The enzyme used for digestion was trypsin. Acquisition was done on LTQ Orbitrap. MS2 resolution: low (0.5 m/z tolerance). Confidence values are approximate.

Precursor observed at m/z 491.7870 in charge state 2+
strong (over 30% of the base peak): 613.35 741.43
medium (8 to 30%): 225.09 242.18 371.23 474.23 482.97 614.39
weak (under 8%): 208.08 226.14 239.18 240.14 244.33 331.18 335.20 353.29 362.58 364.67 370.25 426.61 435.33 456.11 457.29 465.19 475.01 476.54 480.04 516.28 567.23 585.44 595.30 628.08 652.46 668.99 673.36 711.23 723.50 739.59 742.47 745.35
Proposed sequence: LQKPGQSPK - very high
Modifications: none
Theoretical neutral mass: 981.5607 Da
Intensity explained: 76%
Cleavages seen: 5 of 8
Neutral mass: 981.559 Da
Identified fragments: y6+ = 613.35, y7+ = 741.43, b2+ = 242.18, parent-H2O++ = 482.97, y7++ = 371.23, b2-NH3+ = 225.09, y6+ isotope = 614.39, y6-H2O+ = 595.30, y7+ isotope = 742.47, y7-H2O+ = 723.50, y3+ = 331.18, b6+ = 652.46, y8++ = 435.33, b3+ = 370.25, y5+ = 516.28